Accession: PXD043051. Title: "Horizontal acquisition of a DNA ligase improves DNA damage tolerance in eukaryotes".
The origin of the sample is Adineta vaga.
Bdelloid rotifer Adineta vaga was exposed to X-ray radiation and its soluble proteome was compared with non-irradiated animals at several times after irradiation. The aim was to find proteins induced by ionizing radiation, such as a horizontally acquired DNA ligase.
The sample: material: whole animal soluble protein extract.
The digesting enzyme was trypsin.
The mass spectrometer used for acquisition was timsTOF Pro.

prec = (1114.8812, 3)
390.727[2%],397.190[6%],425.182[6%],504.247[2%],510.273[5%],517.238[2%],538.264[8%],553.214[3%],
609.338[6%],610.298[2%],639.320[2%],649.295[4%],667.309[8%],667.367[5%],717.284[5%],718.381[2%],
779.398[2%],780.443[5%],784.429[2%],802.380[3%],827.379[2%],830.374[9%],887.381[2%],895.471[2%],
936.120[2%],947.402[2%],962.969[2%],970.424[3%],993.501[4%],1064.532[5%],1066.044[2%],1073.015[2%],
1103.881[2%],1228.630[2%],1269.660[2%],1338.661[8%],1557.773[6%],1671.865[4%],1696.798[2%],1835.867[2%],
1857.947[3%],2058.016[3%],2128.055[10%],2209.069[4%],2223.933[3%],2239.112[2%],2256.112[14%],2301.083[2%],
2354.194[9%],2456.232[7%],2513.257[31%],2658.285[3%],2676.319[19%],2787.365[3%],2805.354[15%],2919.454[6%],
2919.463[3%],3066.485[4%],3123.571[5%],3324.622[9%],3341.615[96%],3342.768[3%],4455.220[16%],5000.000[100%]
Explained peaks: [(667.367, "y6"), (780.443, "y7 +L"), (390.727, "y7^2"), (895.471, "y8 +D"), (1269.660, "y11 +NLF"), (1671.865, "y15"), (1857.947, "y17 +DA"), (993.501, "y18^2 +Q"), (2128.055, "y20 +AA"), (1064.532, "y20^2"), (2256.112, "y21 +Q"), (2456.232, "y23 +TV"), (1228.630, "y23^2"), (2513.257, "y24 +G"), (2676.319, "y25 +Y"), (1338.661, "y25^2"), (2805.354, "y26 +E"), (425.182, "b4"), (538.264, "b5 +I"), (667.309, "b6 +E"), (830.374, "b7 +Y"), (887.381, "b8 +G"), (2301.083, "b22"), (2239.112, "y21-NH3"), (2787.365, "y26-H2O"), (649.295, "b6-H2O"), (970.424, "b9-H2O"), (397.190, "a4"), (510.273, "a5"), (802.380, "a7")]
Possible identities:
1. GYGFIEYGTVQAAQDAISAMNLFDLGGQHLR (0.99)
Mods: none
Elemental formula: C149H224N40O46S
Precursor mass error: +2.3 ppm
Measured neutral mass: 3341.622 Da